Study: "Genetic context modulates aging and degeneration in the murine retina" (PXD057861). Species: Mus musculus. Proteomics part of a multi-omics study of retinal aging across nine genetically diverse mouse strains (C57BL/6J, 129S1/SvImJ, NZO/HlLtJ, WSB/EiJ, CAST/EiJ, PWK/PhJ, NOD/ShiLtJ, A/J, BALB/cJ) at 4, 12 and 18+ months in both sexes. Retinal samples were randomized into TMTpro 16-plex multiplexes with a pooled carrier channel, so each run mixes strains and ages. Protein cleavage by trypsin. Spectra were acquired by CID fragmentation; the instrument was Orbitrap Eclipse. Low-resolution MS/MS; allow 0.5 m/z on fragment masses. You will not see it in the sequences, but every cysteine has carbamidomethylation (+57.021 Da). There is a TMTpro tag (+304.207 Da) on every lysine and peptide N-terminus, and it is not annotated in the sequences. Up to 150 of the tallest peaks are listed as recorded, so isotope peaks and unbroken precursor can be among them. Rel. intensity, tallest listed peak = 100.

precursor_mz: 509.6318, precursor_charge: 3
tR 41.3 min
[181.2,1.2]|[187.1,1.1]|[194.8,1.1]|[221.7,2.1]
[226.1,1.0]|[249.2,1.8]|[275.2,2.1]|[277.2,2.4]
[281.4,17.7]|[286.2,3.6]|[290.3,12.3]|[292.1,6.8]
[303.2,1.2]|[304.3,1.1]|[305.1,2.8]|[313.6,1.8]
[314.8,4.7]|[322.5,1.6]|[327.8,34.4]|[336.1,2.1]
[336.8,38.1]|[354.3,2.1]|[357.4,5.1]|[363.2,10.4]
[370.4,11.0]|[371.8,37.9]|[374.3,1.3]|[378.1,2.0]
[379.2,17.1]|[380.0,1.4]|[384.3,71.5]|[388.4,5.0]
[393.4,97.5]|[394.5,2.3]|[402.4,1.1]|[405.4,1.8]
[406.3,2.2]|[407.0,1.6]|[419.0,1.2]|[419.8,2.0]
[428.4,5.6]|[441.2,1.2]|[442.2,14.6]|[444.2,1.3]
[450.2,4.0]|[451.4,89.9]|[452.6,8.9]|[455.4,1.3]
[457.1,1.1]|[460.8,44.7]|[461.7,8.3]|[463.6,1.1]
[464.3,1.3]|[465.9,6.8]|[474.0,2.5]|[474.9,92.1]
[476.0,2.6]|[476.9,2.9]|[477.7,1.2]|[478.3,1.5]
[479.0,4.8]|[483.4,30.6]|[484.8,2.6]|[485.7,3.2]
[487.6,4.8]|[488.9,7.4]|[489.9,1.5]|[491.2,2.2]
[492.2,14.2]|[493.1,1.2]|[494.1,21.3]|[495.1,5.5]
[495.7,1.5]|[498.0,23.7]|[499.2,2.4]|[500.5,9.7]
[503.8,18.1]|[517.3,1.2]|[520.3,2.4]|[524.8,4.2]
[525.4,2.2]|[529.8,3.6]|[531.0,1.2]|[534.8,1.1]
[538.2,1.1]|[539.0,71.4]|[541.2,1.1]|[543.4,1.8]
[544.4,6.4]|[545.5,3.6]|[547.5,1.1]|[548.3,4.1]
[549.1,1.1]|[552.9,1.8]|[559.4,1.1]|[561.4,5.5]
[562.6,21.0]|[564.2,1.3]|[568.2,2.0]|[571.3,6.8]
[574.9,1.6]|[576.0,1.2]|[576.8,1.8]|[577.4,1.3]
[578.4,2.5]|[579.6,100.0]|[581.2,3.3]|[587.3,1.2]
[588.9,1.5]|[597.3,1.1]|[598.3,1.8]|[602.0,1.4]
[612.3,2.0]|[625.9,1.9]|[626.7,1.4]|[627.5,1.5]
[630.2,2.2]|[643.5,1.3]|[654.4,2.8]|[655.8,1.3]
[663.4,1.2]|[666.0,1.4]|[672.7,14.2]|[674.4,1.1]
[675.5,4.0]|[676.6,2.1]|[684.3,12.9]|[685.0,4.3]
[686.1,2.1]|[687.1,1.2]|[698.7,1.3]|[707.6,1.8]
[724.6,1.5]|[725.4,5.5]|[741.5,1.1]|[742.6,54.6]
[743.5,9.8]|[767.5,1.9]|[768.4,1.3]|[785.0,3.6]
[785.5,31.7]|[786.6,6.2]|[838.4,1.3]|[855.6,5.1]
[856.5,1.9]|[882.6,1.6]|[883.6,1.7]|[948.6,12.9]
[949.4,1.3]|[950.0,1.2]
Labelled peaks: 451.4 = y1 +K | 579.6 = y2 +Q | 290.3 = y2++ | 742.6 = y3 +Y | 371.8 = y3++ | 855.6 = y4 +L | 428.4 = y4++ | 479.0 = y5++ +T | 442.2 = b1 +H | 571.3 = b2 +E | 336.8 = b3++ +T | 785.5 = b4 +L | 393.4 = b4++ | 948.6 = b5 +Y | 474.9 = b5++ | 539.0 = b6++ +Q | 561.4 = y2-H2O | 384.3 = b4-H2O++ | 503.8 = parent-H2O+++ | 743.5 = y3 13C | 786.6 = b4 13C | 856.5 = y4 13C
Candidate sequences:
1. HETLYQK, 0.99
Modifications: only the fixed ones
Elemental formula: C57[13C]14H113N13[15N]4O19
Calculated mass: 1525.8750 Da
Share of listed intensity explained: 59%
Bond coverage: 6 of 6
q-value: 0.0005
Precursor neutral mass: 1525.874 Da
Order not fixed by the main ion series: none